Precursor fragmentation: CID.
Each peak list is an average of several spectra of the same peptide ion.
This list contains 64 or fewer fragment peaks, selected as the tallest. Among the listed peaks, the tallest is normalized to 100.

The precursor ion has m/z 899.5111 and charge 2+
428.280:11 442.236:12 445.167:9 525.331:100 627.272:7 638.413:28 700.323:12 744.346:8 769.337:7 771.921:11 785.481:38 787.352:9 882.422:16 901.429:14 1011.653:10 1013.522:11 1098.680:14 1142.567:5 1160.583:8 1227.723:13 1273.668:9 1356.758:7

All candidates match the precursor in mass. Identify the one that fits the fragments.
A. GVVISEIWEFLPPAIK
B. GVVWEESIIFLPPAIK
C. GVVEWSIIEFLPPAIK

B, peptide GVVWEESIIFLPPAIK. A count of matched b and y ions gives 8 for A, 15 for B and 9 for C.

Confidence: 99%
Interpreted peaks:
ion	m/z
y4	428.280
b4	442.236
int WEE	445.167
y5	525.331
y6	638.413
b6	700.323
b7-H2O	769.337
y13(2+)	771.921
y7	785.481
b7	787.352
b8-H2O	882.422
y9	1011.653
b9	1013.522
y10	1098.680
b10-H2O	1142.567
b10	1160.583
y11	1227.723
b11	1273.668
y12	1356.758